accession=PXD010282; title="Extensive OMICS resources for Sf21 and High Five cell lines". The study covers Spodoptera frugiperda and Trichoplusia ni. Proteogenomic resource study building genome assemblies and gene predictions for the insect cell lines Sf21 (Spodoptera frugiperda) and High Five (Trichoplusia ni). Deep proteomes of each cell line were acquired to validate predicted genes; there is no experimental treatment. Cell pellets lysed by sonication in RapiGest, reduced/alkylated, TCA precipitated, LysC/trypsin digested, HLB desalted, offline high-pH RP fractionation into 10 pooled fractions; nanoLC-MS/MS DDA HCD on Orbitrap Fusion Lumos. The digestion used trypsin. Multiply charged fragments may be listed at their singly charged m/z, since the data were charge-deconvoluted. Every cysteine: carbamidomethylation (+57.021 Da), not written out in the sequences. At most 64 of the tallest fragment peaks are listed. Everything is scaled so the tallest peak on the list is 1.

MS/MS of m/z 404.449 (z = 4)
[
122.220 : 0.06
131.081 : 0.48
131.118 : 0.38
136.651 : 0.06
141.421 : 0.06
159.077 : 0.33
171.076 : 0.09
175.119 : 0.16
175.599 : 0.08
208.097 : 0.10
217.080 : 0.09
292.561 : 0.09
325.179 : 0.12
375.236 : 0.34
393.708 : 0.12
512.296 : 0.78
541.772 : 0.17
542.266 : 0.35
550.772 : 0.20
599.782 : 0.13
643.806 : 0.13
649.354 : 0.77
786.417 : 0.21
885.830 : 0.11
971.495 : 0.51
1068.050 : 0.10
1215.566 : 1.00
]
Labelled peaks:
- 175.119: y1 +R
- 375.236: y3 +SL
- 512.296: y4 +H
- 649.354: y5 +H
- 325.179: y5(2+)
- 786.417: y6 +H
- 393.708: y6(2+)
- 971.495: y8 +GQ
- 550.772: y9(2+) +E
- 1215.566: y10 +D
- 643.806: y11(2+) +A
- 541.772: y9-H2O(2+)
- 131.081: int. SA-CO
- 159.077: int. SA
Possible sequences: {"LQSADEGQHHHSLR": "high, 99%"}
Modifications: none
Share of listed intensity explained: 76%
Bond coverage: 9 of 13
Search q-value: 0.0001
Observed mass: 1613.767 Da
Order not fixed by the main ion series: L1-S3, G7-Q8, S12-L13